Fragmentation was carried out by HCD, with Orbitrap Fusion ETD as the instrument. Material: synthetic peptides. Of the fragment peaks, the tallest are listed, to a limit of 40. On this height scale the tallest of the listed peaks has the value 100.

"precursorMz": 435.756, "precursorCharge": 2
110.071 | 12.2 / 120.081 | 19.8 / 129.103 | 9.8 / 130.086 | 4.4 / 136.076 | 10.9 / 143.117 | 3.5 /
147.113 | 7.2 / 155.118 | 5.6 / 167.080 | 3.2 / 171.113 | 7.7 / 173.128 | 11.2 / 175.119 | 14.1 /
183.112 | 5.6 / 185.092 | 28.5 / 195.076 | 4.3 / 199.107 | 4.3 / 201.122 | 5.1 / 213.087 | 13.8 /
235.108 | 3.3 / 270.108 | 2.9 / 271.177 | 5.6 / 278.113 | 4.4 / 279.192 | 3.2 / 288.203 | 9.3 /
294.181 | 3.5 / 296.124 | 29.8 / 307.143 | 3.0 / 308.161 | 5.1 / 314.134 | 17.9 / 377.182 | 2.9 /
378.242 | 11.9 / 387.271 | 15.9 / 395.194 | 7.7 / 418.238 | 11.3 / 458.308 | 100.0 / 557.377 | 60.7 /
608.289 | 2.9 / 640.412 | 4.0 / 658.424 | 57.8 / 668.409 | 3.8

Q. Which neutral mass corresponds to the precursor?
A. 869.497 Da, from (m/z − 1.00728) × 2.

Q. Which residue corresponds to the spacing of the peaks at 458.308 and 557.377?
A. With a residue mass of 99.068, valine (V) matches the gap of 99.069.

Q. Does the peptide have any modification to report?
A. No reportable modification.

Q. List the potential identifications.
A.
1) DPTVAVLR: 0.99

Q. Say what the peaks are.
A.
143.117  VA-CO internal
171.113  VA internal
173.128  TV-CO internal
175.119  y1
183.112  TV-H2O internal
185.092  a2
195.076  b2-H2O
199.107  PT internal
201.122  TV internal
213.087  b2
271.177  y2-NH3
279.192  y5^2+
288.203  y2
296.124  b3-H2O
314.134  b3
378.242  y7^2+
387.271  y3
395.194  b4-H2O
458.308  y4
557.377  y5
640.412  y6-H2O
658.424  y6

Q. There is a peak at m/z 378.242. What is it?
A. m/z 378.242 corresponds to y7^2+, i.e. the last 7 residues (PTVAVLR), charge 2+.